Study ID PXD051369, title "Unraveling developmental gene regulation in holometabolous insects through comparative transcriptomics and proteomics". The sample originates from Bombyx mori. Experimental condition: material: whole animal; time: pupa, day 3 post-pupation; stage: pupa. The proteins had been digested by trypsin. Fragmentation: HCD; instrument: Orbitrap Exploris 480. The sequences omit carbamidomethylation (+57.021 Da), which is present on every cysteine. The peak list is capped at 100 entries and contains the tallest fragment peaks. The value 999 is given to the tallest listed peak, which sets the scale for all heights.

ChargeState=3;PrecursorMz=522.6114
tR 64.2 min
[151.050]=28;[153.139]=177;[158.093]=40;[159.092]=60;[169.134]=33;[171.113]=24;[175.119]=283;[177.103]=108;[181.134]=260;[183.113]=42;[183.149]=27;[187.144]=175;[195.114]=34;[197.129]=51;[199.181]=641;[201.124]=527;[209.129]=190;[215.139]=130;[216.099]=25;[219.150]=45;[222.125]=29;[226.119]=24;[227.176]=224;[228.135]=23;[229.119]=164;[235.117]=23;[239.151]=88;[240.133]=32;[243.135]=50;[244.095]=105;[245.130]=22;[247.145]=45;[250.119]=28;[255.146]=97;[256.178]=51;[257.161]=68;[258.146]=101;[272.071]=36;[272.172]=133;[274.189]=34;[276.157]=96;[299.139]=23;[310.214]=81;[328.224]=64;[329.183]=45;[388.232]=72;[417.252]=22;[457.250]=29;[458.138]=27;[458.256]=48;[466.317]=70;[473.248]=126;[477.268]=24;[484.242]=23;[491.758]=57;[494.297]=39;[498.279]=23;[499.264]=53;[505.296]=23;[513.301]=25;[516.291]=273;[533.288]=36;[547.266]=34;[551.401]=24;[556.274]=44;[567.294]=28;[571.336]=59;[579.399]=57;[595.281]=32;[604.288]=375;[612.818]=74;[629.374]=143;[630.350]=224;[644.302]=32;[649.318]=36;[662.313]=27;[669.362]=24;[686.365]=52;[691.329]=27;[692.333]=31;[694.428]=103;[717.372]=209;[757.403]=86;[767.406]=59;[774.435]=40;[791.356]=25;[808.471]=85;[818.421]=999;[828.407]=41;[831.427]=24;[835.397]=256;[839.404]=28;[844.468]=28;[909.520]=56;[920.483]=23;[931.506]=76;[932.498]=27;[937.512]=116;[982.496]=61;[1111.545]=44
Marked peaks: y2 +EK (276.157) | y5 +SGL (533.288) | y6 +P (630.350) | y7 +H (767.406) | y9 +SQ (982.496) | y9^2 (491.758) | y10 +E (1111.545) | y10^2 (556.274) | y11^2 +L (612.818) | y12^2 +I (669.362) | b2 +DL (229.119) | y2-H2O (258.146) | y10-H2O^2 (547.266) | a2 (201.124)
Candidate peptides:
1. DLILESQHPSGLEK (confidence 99%)
Mods: none; Calculated mass: 1564.8097 Da; Precursor mass error: +1.7 ppm; Bonds covered: 8 of 13; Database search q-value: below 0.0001; Protein match: KETTIN (Bmkettin, Q8T103); Species: Bombyx mori; Measured neutral mass: 1564.812 Da
Likely co-fragmented peptide: VRPLLDNEIQNVR, charge 3, m/z 522.63; its peaks: y1 (175.119) | b2 (256.178) | y2 (274.189) | y3 (388.232) | b4 (466.317) | y4 (516.291) | b5 (579.399) | y5 (629.374) | b6 (694.428) | b7 (808.471) | b8 (937.512)